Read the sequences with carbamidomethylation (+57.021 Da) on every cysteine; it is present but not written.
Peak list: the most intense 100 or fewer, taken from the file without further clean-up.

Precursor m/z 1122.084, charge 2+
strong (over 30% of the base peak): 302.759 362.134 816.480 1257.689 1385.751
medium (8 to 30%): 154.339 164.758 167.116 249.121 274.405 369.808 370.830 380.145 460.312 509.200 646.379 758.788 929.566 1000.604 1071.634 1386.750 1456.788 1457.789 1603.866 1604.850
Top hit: DYTFLFAGAGEAAIGIADLTVK [high]
PTMs: none; Chemical formula: C104H159N23O32; Theoretical neutral mass: 2242.1522 Da; Protein match: Malic enzyme (Men-b, E1JIZ4); Protein positions: 332-353; Organism: Drosophila melanogaster; Precursor neutral mass: 2242.153 Da; Order not fixed by the main ion series: D1-T3, F4-L5, G8-A9, G10-E11, G15-I16, A17-D18, L19-K22
Annotation: 460.312 y4, 646.379 y6, 816.480 y8, 929.566 y9, 1000.604 y10, 1071.634 y11, 1257.689 y13, 1385.751 y15, 1456.788 y16, 1603.866 y17, 380.145 b3, 362.134 b3-18, 509.200 b4-18, 249.121 int TF, 1386.750 y15 13C, 1457.789 y16 13C

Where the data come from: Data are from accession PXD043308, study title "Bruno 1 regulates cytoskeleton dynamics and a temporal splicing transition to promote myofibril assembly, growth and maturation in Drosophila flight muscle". The specimen is from Drosophila melanogaster. Recorded for this sample: material: flight muscle. Digestion of the proteins employed trypsin. Which instrument and fragmentation? Q Exactive HF and HCD.